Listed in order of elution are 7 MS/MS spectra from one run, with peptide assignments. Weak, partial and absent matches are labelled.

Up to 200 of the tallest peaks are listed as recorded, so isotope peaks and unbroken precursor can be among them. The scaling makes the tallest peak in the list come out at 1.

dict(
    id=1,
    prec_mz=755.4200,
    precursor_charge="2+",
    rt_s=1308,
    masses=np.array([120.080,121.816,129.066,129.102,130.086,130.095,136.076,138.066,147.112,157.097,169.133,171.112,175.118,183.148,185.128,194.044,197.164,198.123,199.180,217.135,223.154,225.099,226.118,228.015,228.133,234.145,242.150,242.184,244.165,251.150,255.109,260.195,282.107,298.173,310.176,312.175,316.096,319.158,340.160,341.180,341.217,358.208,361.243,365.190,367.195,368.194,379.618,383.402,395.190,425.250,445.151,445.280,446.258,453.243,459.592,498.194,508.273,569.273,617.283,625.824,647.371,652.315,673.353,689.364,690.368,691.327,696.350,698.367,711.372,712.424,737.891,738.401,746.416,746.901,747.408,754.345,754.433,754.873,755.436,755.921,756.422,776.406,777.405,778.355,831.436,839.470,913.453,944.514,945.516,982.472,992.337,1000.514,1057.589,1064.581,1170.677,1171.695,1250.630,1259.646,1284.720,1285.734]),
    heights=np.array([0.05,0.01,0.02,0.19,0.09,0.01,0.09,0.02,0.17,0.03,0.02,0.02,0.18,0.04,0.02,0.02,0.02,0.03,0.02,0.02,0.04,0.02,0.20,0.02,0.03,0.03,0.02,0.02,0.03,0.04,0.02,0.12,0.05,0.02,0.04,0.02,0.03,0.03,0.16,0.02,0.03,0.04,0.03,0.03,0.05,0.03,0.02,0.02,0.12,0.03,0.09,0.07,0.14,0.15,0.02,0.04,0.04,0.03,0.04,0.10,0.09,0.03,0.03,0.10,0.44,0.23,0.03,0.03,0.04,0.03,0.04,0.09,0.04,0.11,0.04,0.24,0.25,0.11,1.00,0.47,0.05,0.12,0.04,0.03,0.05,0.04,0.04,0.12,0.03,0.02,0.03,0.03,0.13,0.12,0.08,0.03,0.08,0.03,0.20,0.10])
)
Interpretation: PQNLLINRN[+0.9840]GELK (high, 98%)
Theoretical neutral mass: 1508.8311 Da | Mass error: -3.7 ppm | Protein: Cyclin-dependent kinase 5 (CDK5, Q00535) | Organism: Homo sapiens | Observed mass: 1508.825 Da | Stretches of unproven order: P1-Q2, I6-N9, G10-E11
Fragment ions:
y1-H2O: 129.102
y1-NH3: 130.086
y1: 147.112
a2: 198.123
b2: 226.118
y2-H2O: 242.184
y2: 260.195
b3: 340.160
int NLL: 341.217
a4: 425.250
y4: 446.258
b4: 453.243
b11++: 625.824
parent-H2O++: 746.416
parent-NH3++: 746.901
parent-NH3++ 13C: 747.408
y8: 944.514
y8 13C: 945.516
y9: 1057.589
b9: 1064.581
y10: 1170.677
y11: 1284.720
y11 13C: 1285.734

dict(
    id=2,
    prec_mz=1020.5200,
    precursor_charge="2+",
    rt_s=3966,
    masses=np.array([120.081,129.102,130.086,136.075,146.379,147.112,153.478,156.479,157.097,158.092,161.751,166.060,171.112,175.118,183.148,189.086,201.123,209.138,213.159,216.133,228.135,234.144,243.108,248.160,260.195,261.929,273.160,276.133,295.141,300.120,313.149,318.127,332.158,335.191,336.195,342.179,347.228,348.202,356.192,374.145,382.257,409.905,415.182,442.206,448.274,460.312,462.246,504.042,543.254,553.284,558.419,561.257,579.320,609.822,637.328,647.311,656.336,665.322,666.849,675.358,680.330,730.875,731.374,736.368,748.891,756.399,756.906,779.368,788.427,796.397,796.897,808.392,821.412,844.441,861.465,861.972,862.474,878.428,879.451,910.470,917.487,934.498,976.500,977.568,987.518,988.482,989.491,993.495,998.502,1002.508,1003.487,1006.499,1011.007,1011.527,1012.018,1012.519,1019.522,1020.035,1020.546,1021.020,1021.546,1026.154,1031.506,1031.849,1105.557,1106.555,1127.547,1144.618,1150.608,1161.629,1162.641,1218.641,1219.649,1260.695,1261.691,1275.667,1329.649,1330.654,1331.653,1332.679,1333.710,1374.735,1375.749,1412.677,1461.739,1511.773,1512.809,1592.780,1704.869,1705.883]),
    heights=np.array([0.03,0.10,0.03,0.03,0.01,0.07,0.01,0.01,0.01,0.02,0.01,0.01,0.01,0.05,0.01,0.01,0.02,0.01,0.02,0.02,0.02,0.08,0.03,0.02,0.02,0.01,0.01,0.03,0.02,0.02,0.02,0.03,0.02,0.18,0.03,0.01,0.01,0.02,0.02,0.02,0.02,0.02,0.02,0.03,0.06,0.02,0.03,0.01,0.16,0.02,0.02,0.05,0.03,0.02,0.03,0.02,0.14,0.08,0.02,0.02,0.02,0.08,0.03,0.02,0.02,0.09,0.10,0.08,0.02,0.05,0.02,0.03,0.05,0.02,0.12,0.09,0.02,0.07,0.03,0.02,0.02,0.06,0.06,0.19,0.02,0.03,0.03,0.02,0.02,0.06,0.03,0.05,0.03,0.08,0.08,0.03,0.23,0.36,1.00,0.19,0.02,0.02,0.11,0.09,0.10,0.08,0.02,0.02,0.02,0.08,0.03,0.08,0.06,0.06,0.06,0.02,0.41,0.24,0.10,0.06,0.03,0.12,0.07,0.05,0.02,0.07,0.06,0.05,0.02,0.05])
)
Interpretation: TSEPLHNVQVLNQMITSK at M+1 (fairly high, 90%)
Theoretical neutral mass: 2038.0517 Da | Protein: Mitotic checkpoint serine/threonine-protein kinase BUB1 (BUB1, O43683) | Organism: Homo sapiens | Observed mass: 2039.025 Da (M+1 peak) | Stretches of unproven order: T1-S2
Fragment ions:
y1-H2O: 129.102
y1-NH3: 130.086
y1: 147.112
b2: 189.086
int VL: 213.159
y2-H2O: 216.133
int VQ: 228.135
y2: 234.144
int NQ: 243.108
b3-H2O: 300.120
b3: 318.127
y3: 335.191
y3 13C: 336.195
int PLH: 348.202
int LNQ: 356.192
int NQM: 374.145
b4: 415.182
y4: 448.274
int PLHN: 462.246
b10++: 553.284
y5: 579.320
b11++: 609.822
a6: 637.328
b6-H2O: 647.311
b6: 665.322
b12++: 666.849
b13++: 730.875
b13++ 13C: 731.374
y13++: 756.399
y13++ 13C: 756.906
b7: 779.368
b14++: 796.397
b14++ 13C: 796.897
y7: 821.412
y15++: 861.465
y15++ 13C: 861.972
y15++ 13C2: 862.474
b8: 878.428
y8-NH3: 917.487
y8: 934.498
b9-H2O: 988.482
b9-H2O 13C: 989.491
b9: 1006.499
parent-H2O++: 1011.007
parent-NH3++: 1011.527
parent++: 1020.035
b10: 1105.557
b10 13C: 1106.555
y10: 1161.629
y10 13C: 1162.641
b11: 1218.641
b11 13C: 1219.649
y11: 1260.695
y11 13C: 1261.691
b12: 1332.679
y12: 1374.735
y12 13C: 1375.749
y13: 1511.773
b15: 1704.869
b15 13C: 1705.883

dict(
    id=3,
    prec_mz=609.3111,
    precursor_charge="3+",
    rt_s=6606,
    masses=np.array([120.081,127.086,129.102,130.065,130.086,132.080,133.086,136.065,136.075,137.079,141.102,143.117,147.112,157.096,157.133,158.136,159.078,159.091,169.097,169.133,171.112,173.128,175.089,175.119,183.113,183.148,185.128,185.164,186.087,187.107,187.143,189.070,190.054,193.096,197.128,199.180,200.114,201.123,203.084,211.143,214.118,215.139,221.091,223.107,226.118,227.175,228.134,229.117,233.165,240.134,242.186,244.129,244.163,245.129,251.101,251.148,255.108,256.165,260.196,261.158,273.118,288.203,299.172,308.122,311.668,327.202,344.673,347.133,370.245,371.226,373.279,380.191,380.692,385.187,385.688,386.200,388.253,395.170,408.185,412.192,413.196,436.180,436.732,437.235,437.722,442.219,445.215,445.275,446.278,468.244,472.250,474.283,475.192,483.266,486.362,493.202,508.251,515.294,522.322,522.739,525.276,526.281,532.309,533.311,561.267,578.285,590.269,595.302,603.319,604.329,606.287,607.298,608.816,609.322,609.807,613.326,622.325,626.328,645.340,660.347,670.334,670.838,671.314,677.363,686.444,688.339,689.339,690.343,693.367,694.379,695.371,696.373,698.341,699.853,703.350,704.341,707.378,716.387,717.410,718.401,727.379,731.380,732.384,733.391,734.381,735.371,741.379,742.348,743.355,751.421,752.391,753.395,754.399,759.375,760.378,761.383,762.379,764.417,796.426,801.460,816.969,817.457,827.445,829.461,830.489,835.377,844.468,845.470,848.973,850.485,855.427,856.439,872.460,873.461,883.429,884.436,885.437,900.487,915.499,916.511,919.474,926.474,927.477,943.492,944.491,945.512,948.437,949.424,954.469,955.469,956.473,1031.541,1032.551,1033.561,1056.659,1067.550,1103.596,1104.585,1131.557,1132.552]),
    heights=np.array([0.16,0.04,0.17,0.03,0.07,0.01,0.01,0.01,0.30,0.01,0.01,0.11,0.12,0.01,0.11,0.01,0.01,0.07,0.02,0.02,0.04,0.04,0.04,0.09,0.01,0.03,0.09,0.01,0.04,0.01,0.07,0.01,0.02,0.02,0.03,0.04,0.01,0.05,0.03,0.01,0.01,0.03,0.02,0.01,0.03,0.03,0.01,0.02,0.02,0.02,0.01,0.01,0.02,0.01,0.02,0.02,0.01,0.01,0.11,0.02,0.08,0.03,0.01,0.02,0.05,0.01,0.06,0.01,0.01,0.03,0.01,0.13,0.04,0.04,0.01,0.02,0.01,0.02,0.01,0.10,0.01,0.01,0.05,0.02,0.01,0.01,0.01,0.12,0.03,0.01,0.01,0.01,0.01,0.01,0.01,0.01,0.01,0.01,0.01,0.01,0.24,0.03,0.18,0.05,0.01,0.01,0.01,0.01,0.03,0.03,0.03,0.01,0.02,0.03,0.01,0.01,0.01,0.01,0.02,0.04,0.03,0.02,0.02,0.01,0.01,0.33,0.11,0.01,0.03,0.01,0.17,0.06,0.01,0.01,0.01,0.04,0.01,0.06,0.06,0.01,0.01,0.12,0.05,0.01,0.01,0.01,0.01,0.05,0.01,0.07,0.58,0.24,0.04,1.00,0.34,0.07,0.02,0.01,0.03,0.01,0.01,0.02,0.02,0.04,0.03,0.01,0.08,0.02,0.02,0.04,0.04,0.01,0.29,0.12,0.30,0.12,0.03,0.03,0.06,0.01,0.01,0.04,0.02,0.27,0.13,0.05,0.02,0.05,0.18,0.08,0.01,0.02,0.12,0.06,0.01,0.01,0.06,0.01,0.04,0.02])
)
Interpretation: [+43.0058]-RPDLYALAMGYSGQLK (high, 99%)
Theoretical neutral mass: 1824.9193 Da | Mass error: -4.3 ppm | Protein: THO complex subunit 2 (THOC2, Q8NI27) | Organism: Homo sapiens | Observed mass: 1824.911 Da | Stretches of unproven order: P2-D3
Fragment ions:
y1-H2O: 129.102
y1-NH3: 130.086
immonium Y: 136.075
immonium Y 13C: 137.079
y1: 147.112
int AL-CO: 157.133
int AL-CO 13C: 158.136
int AM-CO: 175.089
int AL: 185.128
int GQ: 186.087
int MG: 189.070
int GY-CO: 193.096
b1: 200.114
int DL-CO: 201.123
int AM: 203.084
int GY: 221.091
int YS-CO: 223.107
int DL: 229.117
y2-H2O: 242.186
int YS: 251.101
int SGQ-H2O: 255.108
int ALA: 256.165
y2: 260.196
int SGQ: 273.118
int GQL: 299.172
int GYS: 308.122
b5++: 344.673
y3-H2O: 370.245
y3-NH3: 371.226
b6++: 380.191
b6++ 13C: 380.692
int SGQL: 386.200
y3: 388.253
b3-NH3: 395.170
b3: 412.192
b3 13C: 413.196
int YSGQ: 436.180
b7++: 436.732
b7++ 13C: 437.235
y8++: 442.219
y4: 445.275
y4 13C: 446.278
b8++: 472.250
b4-NH3: 508.251
b4: 525.276
b4 13C: 526.281
y5: 532.309
y5 13C: 533.311
a5: 660.347
b5-H2O: 670.334
b5-NH3: 671.314
y6-H2O: 677.363
b5: 688.339
b5 13C: 689.339
b5 13C2: 690.343
y6: 695.371
y6 13C: 696.373
a6: 731.380
a6 13C: 732.384
a6 13C2: 733.391
y7-H2O: 734.381
y7-NH3: 735.371
b6-NH3: 742.348
b6-NH3 13C: 743.355
y7: 752.391
y7 13C: 753.395
y7 13C2: 754.399
b6: 759.375
b6 13C: 760.378
b6 13C2: 761.383
a7: 844.468
a7 13C: 845.470
b7-NH3: 855.427
b7: 872.460
b7 13C: 873.461
y8: 883.429
y8 13C: 884.436
y8 13C2: 885.437
a8: 915.499
b8-NH3: 926.474
b8-NH3 13C: 927.477
b8: 943.492
b8 13C: 944.491
y9: 954.469
y9 13C: 955.469
y9 13C2: 956.473
y10: 1067.550
b10: 1131.557
b10 13C: 1132.552

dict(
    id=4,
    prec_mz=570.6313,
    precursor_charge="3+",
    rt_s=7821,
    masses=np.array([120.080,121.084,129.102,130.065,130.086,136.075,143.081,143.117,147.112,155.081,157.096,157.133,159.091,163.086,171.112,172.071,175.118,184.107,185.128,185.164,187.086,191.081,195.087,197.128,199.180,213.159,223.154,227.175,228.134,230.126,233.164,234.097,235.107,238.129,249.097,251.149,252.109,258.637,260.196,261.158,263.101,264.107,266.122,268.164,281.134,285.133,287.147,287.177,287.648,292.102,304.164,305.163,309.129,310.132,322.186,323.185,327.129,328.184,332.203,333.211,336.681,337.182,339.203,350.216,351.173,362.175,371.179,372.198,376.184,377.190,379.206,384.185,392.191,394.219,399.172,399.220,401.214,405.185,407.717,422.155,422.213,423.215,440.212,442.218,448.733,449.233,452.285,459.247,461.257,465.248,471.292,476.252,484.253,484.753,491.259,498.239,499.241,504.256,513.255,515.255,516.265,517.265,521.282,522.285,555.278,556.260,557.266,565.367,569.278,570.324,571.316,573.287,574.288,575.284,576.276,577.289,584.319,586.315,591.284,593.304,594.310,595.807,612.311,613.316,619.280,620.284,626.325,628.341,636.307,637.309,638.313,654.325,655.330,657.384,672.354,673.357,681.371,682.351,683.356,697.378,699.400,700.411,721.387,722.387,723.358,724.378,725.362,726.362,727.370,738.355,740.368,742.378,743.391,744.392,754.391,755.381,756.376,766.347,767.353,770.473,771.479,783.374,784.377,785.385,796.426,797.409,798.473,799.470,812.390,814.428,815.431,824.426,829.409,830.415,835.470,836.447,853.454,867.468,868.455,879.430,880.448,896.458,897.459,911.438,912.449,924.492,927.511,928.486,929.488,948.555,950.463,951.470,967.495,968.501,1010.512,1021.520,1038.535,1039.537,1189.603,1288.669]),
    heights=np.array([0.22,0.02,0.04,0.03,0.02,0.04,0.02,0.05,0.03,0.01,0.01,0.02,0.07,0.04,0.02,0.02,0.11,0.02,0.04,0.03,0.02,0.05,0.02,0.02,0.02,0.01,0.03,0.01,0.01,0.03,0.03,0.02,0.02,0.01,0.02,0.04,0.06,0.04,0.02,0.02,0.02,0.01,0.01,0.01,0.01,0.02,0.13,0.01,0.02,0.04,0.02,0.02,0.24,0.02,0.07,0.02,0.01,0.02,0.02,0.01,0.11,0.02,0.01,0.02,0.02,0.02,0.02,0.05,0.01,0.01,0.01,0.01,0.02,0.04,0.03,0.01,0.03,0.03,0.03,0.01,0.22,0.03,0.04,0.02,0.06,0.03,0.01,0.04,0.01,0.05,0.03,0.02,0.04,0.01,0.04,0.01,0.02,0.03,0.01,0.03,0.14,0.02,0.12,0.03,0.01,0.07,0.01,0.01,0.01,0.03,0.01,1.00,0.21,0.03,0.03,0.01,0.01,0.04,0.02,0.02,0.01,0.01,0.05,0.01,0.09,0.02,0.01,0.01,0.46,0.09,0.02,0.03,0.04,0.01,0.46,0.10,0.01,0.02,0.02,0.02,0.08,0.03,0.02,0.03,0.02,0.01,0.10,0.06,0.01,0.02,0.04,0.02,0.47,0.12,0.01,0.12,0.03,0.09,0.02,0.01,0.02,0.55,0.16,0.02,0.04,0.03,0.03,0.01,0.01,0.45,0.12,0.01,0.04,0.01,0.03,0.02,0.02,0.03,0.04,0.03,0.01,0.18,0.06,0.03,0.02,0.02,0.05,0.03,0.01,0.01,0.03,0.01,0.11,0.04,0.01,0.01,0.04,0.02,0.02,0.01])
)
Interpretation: [+43.0058]-QHLVDFLAAVGGHFR (high, 99%)
Theoretical neutral mass: 1708.8798 Da | Mass error: -4.5 ppm | Protein: Tyrosine--tRNA ligase, mitochondrial (YARS2, Q9Y2Z4) | Organism: Homo sapiens | Observed mass: 1708.872 Da | Stretches of unproven order: none
Fragment ions:
immonium F: 120.080
immonium F 13C: 121.084
int VG-CO: 129.102
int AA: 143.081
int AV-CO: 143.117
int VG: 157.096
int LA-CO: 157.133
int AV: 171.112
b1: 172.071
y1: 175.118
int LA: 185.128
int LV-CO: 185.164
int GH: 195.087
int LV: 213.159
int HL-CO: 223.154
int AVG: 228.134
y3++: 230.126
int FL-CO: 233.164
int DF-CO: 235.107
int HL: 251.149
int GGH: 252.109
y4++: 258.637
int FL: 261.158
int DF: 263.101
a2: 281.134
int HF: 285.133
y5++: 287.147
y5++ 13C: 287.648
b2-NH3: 292.102
b2: 309.129
b2 13C: 310.132
y2: 322.186
int LVD: 328.184
y6++: 336.681
y6++ 13C: 337.182
int HLV: 350.216
int VGGH: 351.173
y7++: 372.198
int DFL: 376.184
b6++: 392.191
a3: 394.219
b3-NH3: 405.185
y8++: 407.717
b3: 422.213
b3 13C: 423.215
y3-NH3: 442.218
b7++: 448.733
b7++ 13C: 449.233
y3: 459.247
b8++: 484.253
b8++ 13C: 484.753
y4-NH3: 499.241
b4-NH3: 504.256
y4: 516.265
y4 13C: 517.265
b4: 521.282
b4 13C: 522.285
y5-NH3: 556.260
y5-NH3 13C: 557.266
y5: 573.287
y5 13C: 574.288
b5-NH3: 619.280
b5-NH3 13C: 620.284
b12++: 626.325
b5: 636.307
b5 13C: 637.309
b5 13C2: 638.313
y6-NH3: 655.330
y6: 672.354
y6 13C: 673.357
y7: 743.391
y7 13C: 744.392
a6: 755.381
b6-NH3: 766.347
b6-NH3 13C: 767.353
b6: 783.374
b6 13C: 784.377
b6 13C2: 785.385
y8-NH3: 797.409
y8: 814.428
y8 13C: 815.431
b7-NH3: 879.430
b7: 896.458
b7 13C: 897.459
y9: 927.511
b8-NH3: 950.463
b8-NH3 13C: 951.470
b8: 967.495
b8 13C: 968.501
b9: 1038.535
b9 13C: 1039.537
y11: 1189.603
y12: 1288.669

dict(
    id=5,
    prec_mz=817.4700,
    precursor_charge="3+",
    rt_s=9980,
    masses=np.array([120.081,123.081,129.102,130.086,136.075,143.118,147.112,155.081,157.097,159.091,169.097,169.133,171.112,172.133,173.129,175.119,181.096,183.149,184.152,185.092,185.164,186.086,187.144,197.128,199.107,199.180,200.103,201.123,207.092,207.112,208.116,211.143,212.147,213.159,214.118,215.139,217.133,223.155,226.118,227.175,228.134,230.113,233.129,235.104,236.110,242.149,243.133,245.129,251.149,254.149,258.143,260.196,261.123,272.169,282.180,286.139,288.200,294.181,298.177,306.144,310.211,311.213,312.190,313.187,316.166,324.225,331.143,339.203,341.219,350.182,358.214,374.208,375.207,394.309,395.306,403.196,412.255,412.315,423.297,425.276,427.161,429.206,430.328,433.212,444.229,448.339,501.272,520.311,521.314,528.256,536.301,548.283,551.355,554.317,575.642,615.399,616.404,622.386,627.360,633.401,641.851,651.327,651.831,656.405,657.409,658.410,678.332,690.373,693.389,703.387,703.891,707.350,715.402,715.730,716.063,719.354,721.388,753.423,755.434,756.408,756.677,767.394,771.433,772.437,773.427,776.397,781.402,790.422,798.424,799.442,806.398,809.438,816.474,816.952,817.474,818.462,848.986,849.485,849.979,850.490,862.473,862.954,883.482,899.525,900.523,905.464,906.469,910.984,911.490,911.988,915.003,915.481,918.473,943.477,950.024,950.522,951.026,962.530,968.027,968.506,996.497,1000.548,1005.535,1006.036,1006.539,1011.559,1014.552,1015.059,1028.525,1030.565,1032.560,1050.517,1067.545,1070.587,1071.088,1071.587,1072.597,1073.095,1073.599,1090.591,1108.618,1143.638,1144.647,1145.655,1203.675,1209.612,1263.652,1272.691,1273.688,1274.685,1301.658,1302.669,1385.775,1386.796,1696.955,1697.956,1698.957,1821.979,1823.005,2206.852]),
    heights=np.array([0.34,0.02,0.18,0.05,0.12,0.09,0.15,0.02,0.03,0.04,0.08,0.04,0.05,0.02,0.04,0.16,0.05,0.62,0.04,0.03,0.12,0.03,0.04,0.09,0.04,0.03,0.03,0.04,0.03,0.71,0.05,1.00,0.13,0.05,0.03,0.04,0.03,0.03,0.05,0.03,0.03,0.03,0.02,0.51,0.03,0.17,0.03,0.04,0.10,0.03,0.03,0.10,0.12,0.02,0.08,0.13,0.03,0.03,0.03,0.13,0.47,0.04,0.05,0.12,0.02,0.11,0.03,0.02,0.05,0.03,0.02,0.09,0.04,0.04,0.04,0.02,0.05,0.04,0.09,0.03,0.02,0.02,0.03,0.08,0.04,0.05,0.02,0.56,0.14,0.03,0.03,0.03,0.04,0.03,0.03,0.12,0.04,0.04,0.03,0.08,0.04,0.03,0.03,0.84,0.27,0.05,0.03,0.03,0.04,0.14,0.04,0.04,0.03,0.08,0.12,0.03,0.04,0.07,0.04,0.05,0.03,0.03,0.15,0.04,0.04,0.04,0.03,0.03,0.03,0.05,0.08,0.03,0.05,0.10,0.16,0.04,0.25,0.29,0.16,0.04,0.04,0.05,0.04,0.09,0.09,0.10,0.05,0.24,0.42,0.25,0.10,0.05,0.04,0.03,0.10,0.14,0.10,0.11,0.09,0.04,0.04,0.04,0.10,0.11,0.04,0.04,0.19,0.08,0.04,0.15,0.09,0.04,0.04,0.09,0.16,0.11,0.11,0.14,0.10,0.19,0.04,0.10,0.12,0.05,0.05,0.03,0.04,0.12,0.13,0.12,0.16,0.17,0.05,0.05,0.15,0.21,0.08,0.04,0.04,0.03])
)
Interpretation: PLVIQAMPTLIELMKDPSVVVR at M+1 (medium, 80%) or PLVIQ[+0.9840]AMPTLIELMKDPSVVVR (very low, 10%)
A deamidated peptide is hard to tell from a heavier isotope of the unmodified one.
Protein: Importin subunit beta-1 (KPNB1, Q14974) | Organism: Homo sapiens | Observed mass: 2449.388 Da (M+1 peak)
Fragment ions (first sequence):
y1: 175.119
a2: 183.149
a2 13C: 184.152
b2: 211.143
b2 13C: 212.147
int PTL-H2O: 294.181
b3: 310.211
b3 13C: 311.213
int PTL: 312.190
int IQA: 313.187
int QAM: 331.143
int VIQ: 341.219
int VIQA: 412.255
b4: 423.297
int PTLI: 425.276
b5: 551.355
int PTLIE: 554.317
b6: 622.386
y6: 656.405
y6 13C: 657.409
y6 13C2: 658.410
y12++: 693.389
b7: 753.423
y7: 771.433
y7 13C: 772.437
y15++: 848.986
y15++ 13C: 849.485
y15++ 13C2: 849.979
y8: 899.525
y8 13C: 900.523
y17++: 950.024
y17++ 13C: 950.522
y17++ 13C2: 951.026
y18-NH3++: 1005.535
y18-NH3++ 13C: 1006.036
y18-NH3++ 13C2: 1006.539
y9: 1030.565
y19++: 1070.587
y19++ 13C: 1071.088
y19++ 13C2: 1071.587
y10: 1143.638
y10 13C: 1144.647
y10 13C2: 1145.655
y11: 1272.691
y11 13C: 1273.688
y11 13C2: 1274.685
y12: 1385.775
y15: 1696.955
y15 13C: 1697.956
y15 13C2: 1698.957

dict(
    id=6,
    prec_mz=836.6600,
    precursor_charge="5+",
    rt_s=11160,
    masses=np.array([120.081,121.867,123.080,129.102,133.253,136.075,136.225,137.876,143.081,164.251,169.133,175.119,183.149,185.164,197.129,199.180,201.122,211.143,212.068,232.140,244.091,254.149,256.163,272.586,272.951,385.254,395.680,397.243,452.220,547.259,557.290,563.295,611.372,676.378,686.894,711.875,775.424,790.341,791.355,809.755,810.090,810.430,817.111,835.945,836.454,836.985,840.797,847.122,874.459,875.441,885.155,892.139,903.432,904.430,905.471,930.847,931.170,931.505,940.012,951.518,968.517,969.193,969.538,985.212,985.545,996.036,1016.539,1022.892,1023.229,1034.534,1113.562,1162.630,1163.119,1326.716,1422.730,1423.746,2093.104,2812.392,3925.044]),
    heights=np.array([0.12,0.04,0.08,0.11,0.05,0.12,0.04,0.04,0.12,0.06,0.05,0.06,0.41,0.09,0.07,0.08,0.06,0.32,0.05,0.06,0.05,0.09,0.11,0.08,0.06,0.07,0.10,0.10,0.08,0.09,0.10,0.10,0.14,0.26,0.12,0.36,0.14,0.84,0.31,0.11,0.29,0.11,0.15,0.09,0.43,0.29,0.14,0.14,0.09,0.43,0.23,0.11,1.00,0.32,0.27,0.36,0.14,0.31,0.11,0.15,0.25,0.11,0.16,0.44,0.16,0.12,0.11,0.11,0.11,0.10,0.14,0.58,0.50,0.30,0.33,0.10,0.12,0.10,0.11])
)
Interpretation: RTSAMENIPIITTVITLPHVIVENIPLHVNADLPSFGR at M+1 (fairly high, 90%)
Theoretical neutral mass: 4177.2722 Da | Protein: Trafficking protein particle complex subunit 11 (TRAPPC11, Q7Z392) | Organism: Homo sapiens | Observed mass: 4178.264 Da (M+1 peak) | Stretches of unproven order: R1-M5, E6-N7, P9-I10, I11-L17, P18-V20, I21-I25, P26-D32, P34-F36
Fragment ions:
immonium F: 120.081
y1: 175.119
y2: 232.140
b7++: 395.680
b8++: 452.220
b5: 547.259
b10++: 557.290
y5: 563.295
y6: 676.378
y13++: 711.875
y21+++: 775.424
b7: 790.341
a8: 875.441
b8: 903.432
b8 13C: 904.430
y18++: 996.036
b10: 1113.562
y21++: 1162.630
y13: 1422.730

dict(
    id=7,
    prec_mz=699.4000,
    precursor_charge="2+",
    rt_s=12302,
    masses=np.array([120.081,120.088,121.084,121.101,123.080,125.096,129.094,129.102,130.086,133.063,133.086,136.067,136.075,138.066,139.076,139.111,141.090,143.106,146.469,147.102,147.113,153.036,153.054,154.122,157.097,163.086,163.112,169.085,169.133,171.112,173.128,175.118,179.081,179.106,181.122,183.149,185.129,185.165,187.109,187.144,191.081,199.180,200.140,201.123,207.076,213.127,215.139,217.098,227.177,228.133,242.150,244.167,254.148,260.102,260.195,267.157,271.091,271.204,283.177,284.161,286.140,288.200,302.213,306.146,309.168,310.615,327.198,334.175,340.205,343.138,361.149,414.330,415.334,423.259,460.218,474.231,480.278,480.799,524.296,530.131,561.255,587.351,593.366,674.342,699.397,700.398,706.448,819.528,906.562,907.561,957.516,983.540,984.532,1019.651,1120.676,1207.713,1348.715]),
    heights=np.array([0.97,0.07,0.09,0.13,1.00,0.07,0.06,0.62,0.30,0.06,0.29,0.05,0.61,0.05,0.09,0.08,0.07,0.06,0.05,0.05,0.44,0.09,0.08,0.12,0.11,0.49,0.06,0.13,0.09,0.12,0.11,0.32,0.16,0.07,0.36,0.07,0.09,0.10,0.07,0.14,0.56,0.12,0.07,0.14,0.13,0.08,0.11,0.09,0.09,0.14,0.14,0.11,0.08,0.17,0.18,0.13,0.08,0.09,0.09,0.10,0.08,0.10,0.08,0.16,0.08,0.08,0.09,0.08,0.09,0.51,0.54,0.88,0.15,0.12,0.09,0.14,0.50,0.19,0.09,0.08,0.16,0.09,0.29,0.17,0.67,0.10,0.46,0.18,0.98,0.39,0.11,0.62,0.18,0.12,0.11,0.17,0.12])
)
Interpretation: [+43.0058]-FSTLSLLLGYLK (high, 99%)
Theoretical neutral mass: 1396.7966 Da | Mass error: -8.0 ppm | Protein: TELO2-interacting protein 1 homolog (TTI1, O43156) | Organism: Homo sapiens | Observed mass: 1396.785 Da | Stretches of unproven order: S2-T3
Fragment ions:
immonium F: 120.081
immonium F 13C: 121.084
y1-H2O: 129.102
y1-NH3: 130.086
immonium Y: 136.075
y1: 147.113
a1: 163.086
int LG: 171.112
int LS-CO: 173.128
int TL-CO: 187.144
b1: 191.081
int LS: 201.123
int TL: 215.139
b2-H2O: 260.102
y2: 260.195
int LGY: 334.175
b3-H2O: 361.149
y3: 423.259
b4-H2O: 474.231
y4: 480.278
y5: 593.366
b6-H2O: 674.342
y6: 706.448
y7: 819.528
y8: 906.562
y8 13C: 907.561
y9: 1019.651
y11: 1207.713

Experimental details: The sample derives from Homo sapiens. Sample details: run type: fraction series; strain: HEK293; material: cells; dose: 1 mg peptide; fraction: 04. Proteolysis: trypsin. The data were collected using HCD fragmentation.